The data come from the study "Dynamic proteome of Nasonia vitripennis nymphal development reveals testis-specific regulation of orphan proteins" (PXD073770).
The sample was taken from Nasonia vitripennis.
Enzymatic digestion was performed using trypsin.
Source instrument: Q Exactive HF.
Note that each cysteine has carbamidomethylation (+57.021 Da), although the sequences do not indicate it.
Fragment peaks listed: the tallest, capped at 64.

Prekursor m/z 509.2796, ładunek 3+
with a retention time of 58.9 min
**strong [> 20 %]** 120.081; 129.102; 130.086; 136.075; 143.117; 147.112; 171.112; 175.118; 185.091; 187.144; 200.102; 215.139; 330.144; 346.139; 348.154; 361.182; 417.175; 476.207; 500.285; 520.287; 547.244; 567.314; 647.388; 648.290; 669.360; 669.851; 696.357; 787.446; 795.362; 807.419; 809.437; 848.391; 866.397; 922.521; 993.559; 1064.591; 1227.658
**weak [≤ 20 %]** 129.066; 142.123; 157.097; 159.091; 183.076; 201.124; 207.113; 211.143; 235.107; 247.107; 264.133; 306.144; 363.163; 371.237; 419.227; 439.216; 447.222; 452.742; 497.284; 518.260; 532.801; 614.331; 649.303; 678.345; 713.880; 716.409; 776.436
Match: VAQYAALLEKYEK
How sure: 99%
Lower-ranked matches: nothing close
Modifications: none | Molecular formula: C71H112N16O21 | Calculated monoisotopic mass: 1524.8188 Da | Backbone bonds with an ion: 11 of 12 | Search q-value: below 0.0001 | Protein match: Soluble NSF attachment protein (A0A7M7QDW3) | Residues: 165-177 | Order not fixed by the main ion series: Y11-E12
What each peak is:
143.12	a2
136.08	imm Y
809.44	y6
171.11	b2
129.10	y1-H2O
669.85	y11-NH3^2+
696.36	y5
993.56	y8
922.52	y7
1064.59	y9
147.11	y1
567.31	y4
669.36	y11-H2O^2+
130.09	y1-NH3
1227.66	y10
439.22	y3
306.14	internal YAA
532.80	y9^2+
363.16	internal AQY
497.28	y8^2+
614.33	y10^2+
419.23	internal YAAL
678.35	y5-H2O
713.88	y12^2+
Apparently also in the isolation window: ITPSYVAFTADGER/3 at m/z 509.59, with y1 175.12, b2 215.14, y3 361.18, y4 476.21, y5 547.24, y6 648.29, y7 795.36, y8 866.40